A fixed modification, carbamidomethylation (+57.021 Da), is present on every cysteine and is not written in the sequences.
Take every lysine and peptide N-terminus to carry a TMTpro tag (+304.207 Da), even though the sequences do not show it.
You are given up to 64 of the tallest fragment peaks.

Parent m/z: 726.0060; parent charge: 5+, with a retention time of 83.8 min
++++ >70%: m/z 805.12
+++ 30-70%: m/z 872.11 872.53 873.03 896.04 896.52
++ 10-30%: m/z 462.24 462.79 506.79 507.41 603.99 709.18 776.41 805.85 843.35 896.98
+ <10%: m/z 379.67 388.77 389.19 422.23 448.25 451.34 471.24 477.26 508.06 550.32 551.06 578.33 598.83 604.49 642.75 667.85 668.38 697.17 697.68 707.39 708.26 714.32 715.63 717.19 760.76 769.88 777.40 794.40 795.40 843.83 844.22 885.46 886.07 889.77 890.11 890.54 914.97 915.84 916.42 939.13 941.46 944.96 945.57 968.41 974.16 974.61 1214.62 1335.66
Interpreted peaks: 885.46 is y14++ | 697.17 is y16+++ +YR | 805.12 is y19+++ +PIL | 843.35 is y20+++ +D | 872.53 is y21+++ +S | 896.04 is y22+++ +A | 477.26 is b2+ +TA | 578.33 is b3+ +T | 707.39 is b4+ +E | 794.40 is b5+ +S | 941.46 is b6+ +F | 506.79 is b7++ +A | 1214.62 is b9+ +SD | 776.41 is b5-H2O+ | 708.26 is b4+ M+1 | 777.40 is b5-H2O+ M+1 | 795.40 is b5+ M+1
Rank 1: TATESFASDPILYRPVAVALDTKGPEIR (confidence 0.90)
Mods: only the fixed ones | Formula: C151[13C]14H267N37[15N]4O49 | Theoretical neutral mass: 3625.0012 Da | Mass error: -2.1 ppm | Explained intensity: 46% | Bond coverage: 10 of 27 | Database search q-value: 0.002 | Source protein: Pyruvate kinase PKM (PKM, P14618) | Taxon: Homo sapiens | Measured neutral mass: 3624.994 Da

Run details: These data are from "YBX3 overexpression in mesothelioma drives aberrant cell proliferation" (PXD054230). Sample source (organism): Homo sapiens. Recorded for this sample: material: cultured cells; mixed conditions: mesothelioma patient-derived cell lines 7T, 8T, 13T and healthy primary control cells. The peptides result from digestion with trypsin. MS2 spectra: CID, acquired on Orbitrap Fusion Lumos. The fragment scans are low resolution (about ±0.5 m/z).